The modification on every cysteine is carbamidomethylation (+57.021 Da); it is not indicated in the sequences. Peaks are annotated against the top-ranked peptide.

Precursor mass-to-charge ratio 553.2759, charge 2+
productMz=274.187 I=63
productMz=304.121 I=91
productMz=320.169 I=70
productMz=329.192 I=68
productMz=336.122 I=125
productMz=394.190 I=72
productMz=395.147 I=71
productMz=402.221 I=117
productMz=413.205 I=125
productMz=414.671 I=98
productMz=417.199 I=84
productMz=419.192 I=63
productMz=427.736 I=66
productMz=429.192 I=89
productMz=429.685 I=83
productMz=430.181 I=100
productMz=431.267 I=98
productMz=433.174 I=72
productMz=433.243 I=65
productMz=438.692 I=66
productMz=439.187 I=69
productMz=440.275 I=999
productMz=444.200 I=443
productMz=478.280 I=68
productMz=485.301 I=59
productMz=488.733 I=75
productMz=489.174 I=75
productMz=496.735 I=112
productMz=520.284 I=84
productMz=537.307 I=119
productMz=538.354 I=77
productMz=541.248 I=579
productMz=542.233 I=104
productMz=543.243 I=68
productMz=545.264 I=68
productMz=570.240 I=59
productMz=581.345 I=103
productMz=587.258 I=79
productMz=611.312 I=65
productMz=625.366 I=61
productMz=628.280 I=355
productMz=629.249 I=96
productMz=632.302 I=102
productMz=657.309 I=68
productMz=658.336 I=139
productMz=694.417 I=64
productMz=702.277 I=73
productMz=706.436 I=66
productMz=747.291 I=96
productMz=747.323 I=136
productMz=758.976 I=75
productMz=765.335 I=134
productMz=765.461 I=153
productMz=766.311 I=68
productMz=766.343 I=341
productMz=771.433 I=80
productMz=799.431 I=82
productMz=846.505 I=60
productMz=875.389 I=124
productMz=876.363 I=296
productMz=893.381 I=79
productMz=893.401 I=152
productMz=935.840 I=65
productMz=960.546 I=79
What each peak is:
541.248: y4
444.200: y3
628.280: y5
876.363: y7-17
893.401: y7
747.323: y6-18
765.335: y6
875.389: y7-18
496.735: y8^2+
799.431: b7
395.147: int(PHC)
478.280: b4
438.692: y7-17^2+
Top hit: IVQHSPHCK
Match confidence: 99%
PTMs: only the fixed ones; Formula: C47H76N16O13S; Error: -11.4 ppm; Intensity explained: 33%; Backbone bonds with an ion: 7 of 8

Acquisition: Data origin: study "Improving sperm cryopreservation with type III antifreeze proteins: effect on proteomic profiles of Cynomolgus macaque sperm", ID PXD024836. Sample conditions: organism: Macaca fascicularis; material: sperm. The sample was digested using trypsin. Tandem mass spectra were obtained on timsTOF Pro.